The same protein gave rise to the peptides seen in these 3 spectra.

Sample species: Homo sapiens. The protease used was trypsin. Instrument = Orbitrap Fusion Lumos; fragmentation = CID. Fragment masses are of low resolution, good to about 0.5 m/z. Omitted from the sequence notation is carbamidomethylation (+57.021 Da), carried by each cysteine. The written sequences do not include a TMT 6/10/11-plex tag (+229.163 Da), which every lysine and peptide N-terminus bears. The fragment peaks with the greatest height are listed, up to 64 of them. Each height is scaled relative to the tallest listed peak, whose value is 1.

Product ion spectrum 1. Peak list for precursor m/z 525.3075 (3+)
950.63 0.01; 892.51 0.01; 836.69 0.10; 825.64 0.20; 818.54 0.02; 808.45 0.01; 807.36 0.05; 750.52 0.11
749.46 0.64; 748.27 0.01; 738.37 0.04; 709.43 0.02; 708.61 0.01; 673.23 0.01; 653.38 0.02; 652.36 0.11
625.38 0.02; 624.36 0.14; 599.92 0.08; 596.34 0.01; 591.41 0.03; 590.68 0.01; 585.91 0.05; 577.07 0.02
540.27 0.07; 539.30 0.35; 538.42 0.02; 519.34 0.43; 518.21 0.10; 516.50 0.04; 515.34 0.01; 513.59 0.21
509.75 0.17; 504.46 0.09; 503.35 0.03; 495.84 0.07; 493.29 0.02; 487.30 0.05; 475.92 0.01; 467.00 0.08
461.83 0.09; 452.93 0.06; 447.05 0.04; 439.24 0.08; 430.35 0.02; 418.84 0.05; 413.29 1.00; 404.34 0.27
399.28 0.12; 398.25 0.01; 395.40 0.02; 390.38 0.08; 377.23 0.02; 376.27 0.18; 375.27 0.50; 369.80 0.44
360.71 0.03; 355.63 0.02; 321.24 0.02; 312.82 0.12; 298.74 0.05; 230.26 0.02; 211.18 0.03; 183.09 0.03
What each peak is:
y1 +K: 376.27
y2 +Y: 539.30
y3 +L: 652.36
y4 +P: 749.46
y4++: 375.27
y5++ +S: 418.84
b2 +VT: 430.35
b3 +G: 487.30
b4 +H: 624.36
b4++: 312.82
b5 +N: 738.37
b5++: 369.80
b6++ +S: 413.29
b7++ +P: 461.83
b8++ +L: 518.21
b9++ +Y: 599.92
y6-H2O++: 467.00
b5-H2O++: 360.71
b6-H2O: 807.36
b6-H2O++: 404.34
b7-H2O++: 452.93
b8-NH3++ or b8-H2O++: 509.75
precursor-H2O+++: 519.34
y1 isotope: 377.23
y2 isotope: 540.27
b4 isotope: 625.38
y3 isotope: 653.38
y4 isotope: 750.52
Peptide matches:
#1 VTGHNSPLYK (0.99)

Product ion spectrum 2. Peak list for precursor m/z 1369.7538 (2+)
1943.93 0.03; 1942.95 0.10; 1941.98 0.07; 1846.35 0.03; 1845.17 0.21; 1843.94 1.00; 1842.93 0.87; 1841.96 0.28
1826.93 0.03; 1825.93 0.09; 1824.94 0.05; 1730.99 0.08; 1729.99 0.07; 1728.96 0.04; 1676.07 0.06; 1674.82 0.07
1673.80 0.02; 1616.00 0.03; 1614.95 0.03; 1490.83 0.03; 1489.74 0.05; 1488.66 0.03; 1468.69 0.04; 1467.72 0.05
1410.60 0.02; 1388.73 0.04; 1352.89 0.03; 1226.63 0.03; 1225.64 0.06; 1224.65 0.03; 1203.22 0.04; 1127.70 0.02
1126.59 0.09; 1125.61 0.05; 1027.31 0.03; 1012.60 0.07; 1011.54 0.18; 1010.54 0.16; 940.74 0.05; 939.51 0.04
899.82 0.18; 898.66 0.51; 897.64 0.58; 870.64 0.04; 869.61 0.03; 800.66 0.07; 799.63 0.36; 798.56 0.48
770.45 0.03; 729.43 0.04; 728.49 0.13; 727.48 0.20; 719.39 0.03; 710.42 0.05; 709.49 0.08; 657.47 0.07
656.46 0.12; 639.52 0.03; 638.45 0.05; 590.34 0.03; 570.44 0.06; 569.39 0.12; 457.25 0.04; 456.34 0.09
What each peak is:
y3 +VDK: 590.34
y4 +E: 719.39
y6 +GY: 939.51
y7 +A: 1010.54
y8 +D: 1125.61
y9 +V: 1224.65
y11 +TY: 1488.66
y13 +GQ: 1673.80
y15 +PA: 1841.96
b2 +LL: 456.34
b3 +L: 569.39
b4 +S: 656.46
b5 +A: 727.48
b6 +A: 798.56
b7 +V: 897.64
b15: 1728.96
y15-NH3: 1824.94
b4-H2O: 638.45
b5-H2O: 709.49
a6: 770.45
a7: 869.61
b2 isotope: 457.25
Peptide matches:
#1 LLLSAAVPAGQTYVDAGYEVDK (0.99)

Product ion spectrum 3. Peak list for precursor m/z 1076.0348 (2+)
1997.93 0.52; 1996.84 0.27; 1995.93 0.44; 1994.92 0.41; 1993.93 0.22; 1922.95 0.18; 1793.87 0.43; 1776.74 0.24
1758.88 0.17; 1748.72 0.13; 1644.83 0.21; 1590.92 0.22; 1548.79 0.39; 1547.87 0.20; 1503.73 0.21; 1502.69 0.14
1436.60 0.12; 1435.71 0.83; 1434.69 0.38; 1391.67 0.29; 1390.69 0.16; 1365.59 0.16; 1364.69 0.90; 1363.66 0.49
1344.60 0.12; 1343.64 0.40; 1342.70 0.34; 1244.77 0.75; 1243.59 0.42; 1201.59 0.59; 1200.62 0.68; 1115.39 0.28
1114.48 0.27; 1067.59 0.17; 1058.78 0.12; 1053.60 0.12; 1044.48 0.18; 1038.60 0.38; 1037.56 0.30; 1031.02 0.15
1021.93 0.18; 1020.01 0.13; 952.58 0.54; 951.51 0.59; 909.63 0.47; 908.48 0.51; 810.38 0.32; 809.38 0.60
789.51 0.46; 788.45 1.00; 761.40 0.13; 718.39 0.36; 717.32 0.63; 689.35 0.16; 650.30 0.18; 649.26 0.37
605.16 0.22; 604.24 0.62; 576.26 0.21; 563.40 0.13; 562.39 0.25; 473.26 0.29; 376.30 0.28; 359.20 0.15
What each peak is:
y1 +K: 376.30
y2 +W: 562.39
y3 +S: 649.26
y4 +C: 809.38
y5 +V: 908.48
y6 +E: 1037.56
y7 +Y: 1200.62
y8 +Y: 1363.66
y9 +A: 1434.69
y10 +L: 1547.87
b1 +E: 359.20
b3 +GG: 473.26
b4 +M: 604.24
b5 +L: 717.32
b6 +A: 788.45
b7 +Y: 951.51
b8 +Y: 1114.48
b9 +E: 1243.59
b10 +V: 1342.70
b11 +C: 1502.69
a4: 576.26
a5: 689.35
b4 isotope: 605.16
y3 isotope: 650.30
b5 isotope: 718.39
b6 isotope: 789.51
y4 isotope: 810.38
y7 isotope: 1201.59
Peptide matches:
#1 EGGMLAYYEVCSWK (0.99)

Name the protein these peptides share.
Chitotriosidase-1 (CHIT1, Q13231).

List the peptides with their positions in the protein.
LLLSAAVPAGQTYVDAGYEVDK (178-199), VTGHNSPLYK (221-230), EGGMLAYYEVCSWK (297-310).

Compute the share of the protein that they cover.
46 of its 466 residues (10%).